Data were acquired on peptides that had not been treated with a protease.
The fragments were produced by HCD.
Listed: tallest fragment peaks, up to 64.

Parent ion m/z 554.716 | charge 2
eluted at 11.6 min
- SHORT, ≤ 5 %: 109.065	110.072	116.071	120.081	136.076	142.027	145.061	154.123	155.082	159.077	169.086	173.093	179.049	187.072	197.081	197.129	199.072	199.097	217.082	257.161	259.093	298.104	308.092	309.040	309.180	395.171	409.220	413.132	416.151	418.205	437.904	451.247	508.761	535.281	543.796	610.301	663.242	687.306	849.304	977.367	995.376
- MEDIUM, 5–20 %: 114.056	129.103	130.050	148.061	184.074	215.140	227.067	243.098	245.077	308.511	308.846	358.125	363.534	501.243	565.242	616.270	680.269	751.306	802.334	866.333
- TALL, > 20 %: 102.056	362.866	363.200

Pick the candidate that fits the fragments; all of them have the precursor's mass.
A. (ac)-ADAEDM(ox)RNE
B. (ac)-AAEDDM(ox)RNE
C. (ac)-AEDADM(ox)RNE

Pick C, (ac)-AEDADM(ox)RNE. Looking at matched b and y ions, we get 6 for A, 6 for B and 10 for C.

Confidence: 99%
Ion assignments:
  102.056 E immonium
  114.056 b1
  130.050 y1-H2O
  148.061 y1
  243.098 b2
  245.077 y2-NH3
  358.125 b3
  418.205 y3
  501.243 y4-CH4SO
  565.242 y4
  616.270 y5-CH4SO
  663.242 y5-NH3
  680.269 y5
  687.306 y6-CH4SO
  751.306 y6
  802.334 y7-CH4SO
  849.304 y7-NH3
  866.333 y7
  977.367 y8-H2O
  995.376 y8